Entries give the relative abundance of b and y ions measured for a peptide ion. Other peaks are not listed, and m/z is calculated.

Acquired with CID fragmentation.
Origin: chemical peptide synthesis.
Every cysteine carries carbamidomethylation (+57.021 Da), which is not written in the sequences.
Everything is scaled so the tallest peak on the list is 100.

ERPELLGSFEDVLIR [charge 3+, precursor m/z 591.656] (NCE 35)
(579.7931 100) (b10^2)
(743.3828 71) (b13^2)
(574.8192 64) (y10^2)
(744.4250 61) (y6)
(799.9249 53) (b14^2)
(615.3824 42) (y5)
(288.2030 35) (y2)
(401.2871 32) (y3)
(686.8408 26) (b12^2)
(515.2719 24) (b9^2)
(738.4145 21) (b6)
(441.7376 20) (b8^2)
(518.2771 19) (y9^2)
(489.7664 18) (y8^2)
(446.2504 16) (y7^2)
(500.3555 15) (y4)
(625.3304 14) (b5)
(891.4935 13) (y7)
(637.3066 12) (b11^2)
(369.7109 11) (b6^2)
(398.2216 11) (b7^2)
(1035.5470 11) (y9)
(512.2463 9) (b4)
(795.4359 9) (b7)
(882.4680 9) (b8)
(175.1190 8) (y1)
(286.1510 5) (b2)
(372.7162 5) (y6^2)
(201.1472 4) (y3^2)
(313.1689 4) (b5^2)
(822.4594 4) (y14^2)
(1029.5364 4) (b9)
(308.1949 2) (y5^2)
(383.2037 2) (b3)
(978.5255 2) (y8)

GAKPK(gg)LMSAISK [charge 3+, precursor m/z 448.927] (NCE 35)
(608.8577 100) (y10^2)
(505.2980 78) (y5)
(636.3385 53) (y6)
(544.8102 52) (y9^2)
(420.7416 44) (b7^2)
(298.6794 36) (b5^2)
(355.2214 19) (b6^2)
(418.2660 19) (y4)
(375.2149 14) (y7^2)
(599.8343 13) (b11^2)
(749.4226 11) (y7)
(709.4355 9) (b6)
(318.6729 8) (y6^2)
(347.2289 8) (y3)
(129.0659 7) (b2)
(556.3182 7) (b10^2)
(499.7762 6) (b9^2)
(234.1448 5) (y2)
(596.3514 5) (b5)
(257.1608 4) (b3)
(464.2577 4) (b8^2)
(644.3763 4) (y11^2)
(147.1128 3) (y1)
(840.4760 3) (b7)
(253.1527 2) (y5^2)
(354.2136 2) (b4)
(496.2839 2) (y8^2)

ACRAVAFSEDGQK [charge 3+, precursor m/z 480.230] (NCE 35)
(663.2944 100) (y6)
(405.6851 98) (y7^2)
(388.6972 59) (b7^2)
(629.3188 54) (b6)
(432.2133 47) (b8^2)
(558.2817 39) (b5)
(447.2198 37) (y4)
(332.1928 36) (y3)
(810.3629 35) (y7)
(576.2624 32) (y5)
(315.1630 30) (b6^2)
(441.2036 28) (y8^2)
(459.2133 28) (b4)
(279.6445 18) (b5^2)
(776.3872 17) (b7)
(646.7880 15) (b12^2)
(388.1761 14) (b3)
(881.4000 13) (y8)
(604.3069 10) (y11^2)
(554.2480 9) (b10^2)
(582.7587 9) (b11^2)
(863.4193 9) (b8)
(147.1128 7) (y1)
(275.1714 4) (y2)
(496.7346 4) (b9^2)
(684.3223 4) (y12^2)
(230.1103 3) (b4^2)
(288.6348 3) (y5^2)
(166.6001 2) (y3^2)
(194.5917 2) (b3^2)
(490.7378 2) (y9^2)
(526.2563 1) (y10^2)

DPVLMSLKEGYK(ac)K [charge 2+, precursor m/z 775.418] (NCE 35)
(717.9049 100) (y12^2)
(1125.5973 31) (y9)
(994.5568 28) (y8)
(619.8443 15) (y10^2)
(666.3457 15) (y5)
(794.4407 15) (y6)
(1238.6813 15) (y10)
(537.3031 11) (y4)
(312.1554 10) (b3)
(425.2395 9) (b4)
(907.5247 9) (y7)
(556.2800 8) (b5)
(669.3785 7) (y11^2)
(1013.5336 7) (b9)
(1403.7239 6) (b12)
(643.3120 5) (b6)
(756.3961 5) (b7)
(1233.6184 4) (b11)
(317.2183 3) (y2)
(480.2816 3) (y3)
(563.3022 3) (y9^2)
(1070.5551 3) (b10)
(702.3656 2) (b12^2)
(397.7240 1) (y6^2)
(497.7820 1) (y8^2)
(884.4910 1) (b8)
(1337.7498 1) (y11)

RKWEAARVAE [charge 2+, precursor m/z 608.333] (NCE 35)
(600.3253 100) (b4)
(449.7539 49) (b7^2)
(534.8067 41) (b9^2)
(931.4632 38) (y8)
(616.3413 36) (y6)
(1059.5582 33) (y9)
(499.2881 17) (b8^2)
(745.3839 11) (y7)
(742.3995 10) (b6)
(530.2827 7) (y9^2)
(545.3042 7) (y5)
(671.3624 6) (b5)
(471.2827 4) (b3)
(285.2033 3) (b2)
(474.2671 3) (y4)
(219.0975 2) (y2)
(371.7034 2) (b6^2)

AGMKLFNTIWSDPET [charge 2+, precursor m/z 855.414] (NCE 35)
(976.5284 100) (b9)
(734.2991 97) (y6)
(1364.6667 82) (b12)
(795.8847 78) (b14^2)
(1162.6078 53) (b10)
(346.1609 44) (y3)
(847.3832 26) (y7)
(762.3967 20) (b7)
(1249.6398 20) (b11)
(1062.4739 17) (y9)
(648.3538 15) (b6)
(948.4309 14) (y8)
(731.3634 11) (b13^2)
(548.2198 10) (y5)
(461.1878 9) (y4)
(1209.5422 7) (y10)
(501.2854 6) (b5)
(791.3845 6) (y13^2)
(819.8953 6) (y14^2)
(682.8370 5) (b12^2)
(863.4444 5) (b8)
(1322.6263 5) (y11)
(625.3235 4) (b11^2)
(581.8075 3) (b10^2)
(725.8643 3) (y12^2)
(388.2013 2) (b4)
(432.2258 2) (b8^2)
(1450.7213 2) (y12)
(488.7679 1) (b9^2)